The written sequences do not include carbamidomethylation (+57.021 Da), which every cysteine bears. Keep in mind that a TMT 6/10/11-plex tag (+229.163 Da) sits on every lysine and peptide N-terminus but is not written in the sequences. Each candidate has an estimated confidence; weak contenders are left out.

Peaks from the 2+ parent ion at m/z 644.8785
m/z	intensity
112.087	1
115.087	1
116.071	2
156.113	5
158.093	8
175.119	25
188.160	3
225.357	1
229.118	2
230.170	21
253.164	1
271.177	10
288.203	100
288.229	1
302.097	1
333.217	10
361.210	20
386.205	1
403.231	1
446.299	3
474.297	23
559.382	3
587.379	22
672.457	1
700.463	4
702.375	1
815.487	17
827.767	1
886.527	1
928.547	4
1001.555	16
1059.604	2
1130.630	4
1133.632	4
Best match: MLLIDADLR
Probability correct: 99%
PTMs: only the fixed ones | Calculated monoisotopic mass: 1287.7423 Da | Precursor error: +0.1 ppm | Cleavages seen: 8 of 8 | Source protein: Homeodomain-interacting protein kinase 3 (HIPK3, Q9H422) | Location: 505-513
Marked peaks:
y2 288.203
y1 175.119
b2 474.297
b3 587.379
whole tag 230.170
b1 361.210
b5 815.487
b7 1001.555
y2-NH3 271.177
a1 333.217
y1-NH3 158.093
b4 700.463
y8 928.547
a2 446.299
a3 559.382
int ID 229.118
immonium R-NH3 112.087
y6 702.375
int DAD 302.097
y3 403.231
b6 886.527
y3-NH3 386.205

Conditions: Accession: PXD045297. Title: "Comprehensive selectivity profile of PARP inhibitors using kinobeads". Sample from Homo sapiens. Sample conditions: material: lysate mix of HEK293, K-562, HepG2 cells and placenta; method: kinobeads pull-down, TMT labelled. Protease used: trypsin.